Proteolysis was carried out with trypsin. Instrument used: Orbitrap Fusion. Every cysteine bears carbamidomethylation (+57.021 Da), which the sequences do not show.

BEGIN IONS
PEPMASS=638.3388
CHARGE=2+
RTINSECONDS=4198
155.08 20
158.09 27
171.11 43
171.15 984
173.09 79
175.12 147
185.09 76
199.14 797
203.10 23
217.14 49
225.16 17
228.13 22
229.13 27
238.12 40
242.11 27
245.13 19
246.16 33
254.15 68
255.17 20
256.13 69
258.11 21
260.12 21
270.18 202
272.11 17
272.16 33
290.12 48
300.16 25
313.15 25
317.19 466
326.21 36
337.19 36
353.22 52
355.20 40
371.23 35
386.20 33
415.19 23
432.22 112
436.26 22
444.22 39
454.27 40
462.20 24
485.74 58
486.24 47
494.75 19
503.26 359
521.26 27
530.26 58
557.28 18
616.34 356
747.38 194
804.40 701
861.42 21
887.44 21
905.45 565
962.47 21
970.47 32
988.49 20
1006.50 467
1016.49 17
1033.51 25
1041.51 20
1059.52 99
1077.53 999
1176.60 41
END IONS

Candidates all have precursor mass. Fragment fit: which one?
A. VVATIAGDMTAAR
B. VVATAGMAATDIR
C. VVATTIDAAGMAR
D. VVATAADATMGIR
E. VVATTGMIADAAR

Answer: E

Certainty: 99%
Annotated peaks: int(AT-H2O) at 155.08, y1-NH3 at 158.09, int(VA) at 171.11, a2 at 171.15, int(AT) at 173.09, y1 at 175.12, int(TT-H2O) at 185.09, b2 at 199.14, int(TT) at 203.10, int(MI-CO) at 217.14, y2-NH3 at 229.13, int(TTG-H2O) at 242.11, int(MI) at 245.13, y2 at 246.16, int(VAT-H2O) at 254.15, int(ADA) at 258.11, int(TTG) at 260.12, b3 at 270.18, int(TGM-H2O) at 272.11, int(VAT) at 272.16, int(TGM) at 290.12, y6-NH3^2 at 300.16, y3 at 317.19, b4-H2O at 353.22, b4 at 371.23, y4-NH3 at 415.19, y4 at 432.22, y9-H2O^2 at 444.22, b5-H2O at 454.27, y10-H2O^2 at 494.75, y5 at 503.26, y11-H2O^2 at 530.26, y6 at 616.34, y7 at 747.38, y8 at 804.40, y9-H2O at 887.44, y9 at 905.45, y10-H2O at 988.49, y10 at 1006.50, y11-H2O at 1059.52, y11 at 1077.53, y12 at 1176.60